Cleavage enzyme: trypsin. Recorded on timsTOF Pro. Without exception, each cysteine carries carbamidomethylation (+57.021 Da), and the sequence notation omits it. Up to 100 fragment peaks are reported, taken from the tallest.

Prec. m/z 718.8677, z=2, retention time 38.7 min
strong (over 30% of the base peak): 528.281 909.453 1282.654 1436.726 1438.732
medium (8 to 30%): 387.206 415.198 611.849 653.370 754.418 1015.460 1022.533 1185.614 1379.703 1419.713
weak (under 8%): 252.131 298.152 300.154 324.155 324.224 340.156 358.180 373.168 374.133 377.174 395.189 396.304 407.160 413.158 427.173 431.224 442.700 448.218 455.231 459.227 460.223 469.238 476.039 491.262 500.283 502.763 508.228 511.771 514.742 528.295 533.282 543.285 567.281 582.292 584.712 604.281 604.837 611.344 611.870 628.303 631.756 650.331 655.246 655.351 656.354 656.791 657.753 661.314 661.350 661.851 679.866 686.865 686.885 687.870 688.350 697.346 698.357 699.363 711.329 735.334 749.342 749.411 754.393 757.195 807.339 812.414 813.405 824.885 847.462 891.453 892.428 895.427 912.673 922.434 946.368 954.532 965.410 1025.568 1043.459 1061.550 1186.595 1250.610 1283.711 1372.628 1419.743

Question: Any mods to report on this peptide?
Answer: No reportable modification.

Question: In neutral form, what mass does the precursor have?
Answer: 1435.721 Da, i.e. (m/z − 1.00728) × 2.

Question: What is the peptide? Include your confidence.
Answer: GPPYLPNAHLSDR (99%)

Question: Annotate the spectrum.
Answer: {"252.13": "b3", "377.17": "y3", "387.21": "a4", "415.20": "b4", "455.23": "y8(2+)", "500.28": "a5", "502.76": "y9-18(2+)", "511.77": "y9(2+)", "528.28": "b5", "533.28": "internal PNAHL", "698.36": "y6", "891.45": "y8-18", "892.43": "y8-17", "909.45": "y8", "1022.53": "y9", "1185.61": "y10", "1282.65": "y11", "1379.70": "y12", "1436.73": "precursor"}

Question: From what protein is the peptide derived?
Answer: Sushi domain-containing protein (GSONMT00061149001, A0A060WS00, Oncorhynchus mykiss), residues 221 to 233; it is shared, with other genes numbering 2.

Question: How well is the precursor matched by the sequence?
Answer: Since the calculated m/z is 718.8677, the error works out to 0.0 ppm.

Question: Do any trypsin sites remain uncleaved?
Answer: No site was missed.